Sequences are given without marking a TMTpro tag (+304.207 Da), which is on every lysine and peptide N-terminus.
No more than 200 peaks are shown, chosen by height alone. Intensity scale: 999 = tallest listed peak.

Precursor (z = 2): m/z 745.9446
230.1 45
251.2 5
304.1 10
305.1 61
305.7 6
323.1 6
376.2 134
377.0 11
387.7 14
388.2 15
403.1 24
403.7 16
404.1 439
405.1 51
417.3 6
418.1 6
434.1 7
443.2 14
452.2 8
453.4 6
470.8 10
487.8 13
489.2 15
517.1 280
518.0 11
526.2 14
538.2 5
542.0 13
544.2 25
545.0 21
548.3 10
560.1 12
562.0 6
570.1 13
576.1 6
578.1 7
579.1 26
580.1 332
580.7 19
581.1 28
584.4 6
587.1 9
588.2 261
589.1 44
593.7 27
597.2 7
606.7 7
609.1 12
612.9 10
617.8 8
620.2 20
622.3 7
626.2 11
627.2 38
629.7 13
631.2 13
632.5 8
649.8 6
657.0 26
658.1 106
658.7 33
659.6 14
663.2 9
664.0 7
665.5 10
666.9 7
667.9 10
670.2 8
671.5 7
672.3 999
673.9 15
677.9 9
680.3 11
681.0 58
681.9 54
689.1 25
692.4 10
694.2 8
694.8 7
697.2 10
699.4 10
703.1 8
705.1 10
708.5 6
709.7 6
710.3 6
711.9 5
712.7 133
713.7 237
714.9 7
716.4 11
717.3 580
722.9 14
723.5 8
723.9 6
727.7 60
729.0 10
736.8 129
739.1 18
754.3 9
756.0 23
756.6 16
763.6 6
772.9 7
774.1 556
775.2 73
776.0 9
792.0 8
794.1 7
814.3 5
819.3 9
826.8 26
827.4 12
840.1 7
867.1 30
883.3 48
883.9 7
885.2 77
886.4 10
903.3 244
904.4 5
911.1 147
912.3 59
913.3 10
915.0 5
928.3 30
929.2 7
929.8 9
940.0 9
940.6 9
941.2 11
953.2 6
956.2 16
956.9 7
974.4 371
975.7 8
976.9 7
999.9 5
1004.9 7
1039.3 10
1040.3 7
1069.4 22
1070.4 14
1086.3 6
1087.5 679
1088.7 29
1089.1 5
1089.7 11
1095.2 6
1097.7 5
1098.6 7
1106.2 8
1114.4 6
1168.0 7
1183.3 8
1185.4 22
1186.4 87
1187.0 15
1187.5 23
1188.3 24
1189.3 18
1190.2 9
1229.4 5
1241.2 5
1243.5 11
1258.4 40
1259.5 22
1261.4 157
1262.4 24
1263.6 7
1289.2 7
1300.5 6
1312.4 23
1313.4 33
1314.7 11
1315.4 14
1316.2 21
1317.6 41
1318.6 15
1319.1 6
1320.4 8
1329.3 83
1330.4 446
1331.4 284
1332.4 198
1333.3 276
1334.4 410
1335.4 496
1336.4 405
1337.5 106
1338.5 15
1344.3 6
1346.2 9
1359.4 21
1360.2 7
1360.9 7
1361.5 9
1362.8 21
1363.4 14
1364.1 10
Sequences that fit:
#1 VLAEGHKE, 0.98
Modified residues: only the fixed ones | Calculated mass: 1489.8750 Da | Intensity explained: 50% | Backbone bonds with an ion: 6 of 7
Ion assignments:
- y_2 +KE, 580.1
- y_4 +GH, 774.1
- y_5 +E, 903.3
- y_6 +A, 974.4
- y_7 +L, 1087.5
- y_7²⁺, 544.2
- b_1 +V, 404.1
- b_2 +L, 517.1
- b_3 +A, 588.2
- b_6 +EGH, 911.1
- b_7²⁺ +K, 672.3
- y_5-H2O, 885.2
- y_7-H2O, 1069.4
- a_1, 376.2
- y_3 or b_4, 717.3
- parent-H2O²⁺, 736.8
- b_1+i, 405.1
- b_2+i, 518.0
- b_3+i, 589.1
- y_4+i, 775.2
- y_5-H2O+i, 886.4
- y_5+i, 904.4
- b_6+i, 912.3
- y_7-H2O+i, 1070.4
- y_7+i, 1088.7

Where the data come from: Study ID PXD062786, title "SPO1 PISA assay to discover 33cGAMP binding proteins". The sample was sourced from Bacillus phage SPO1. Experimental condition: material: phage-infected cell lysate; extract: soluble protein after heat treatment (PISA); multiplexed conditions: buffer control, 3′3′-cGAMP 200 µM, 3′3′-cGG 200 µM; heat gradient 48–58 °C. Protein cleavage by trypsin. Mass spectrometer: Orbitrap Eclipse. Fragmentation method: CID. Fragment tolerance: 0.5 m/z.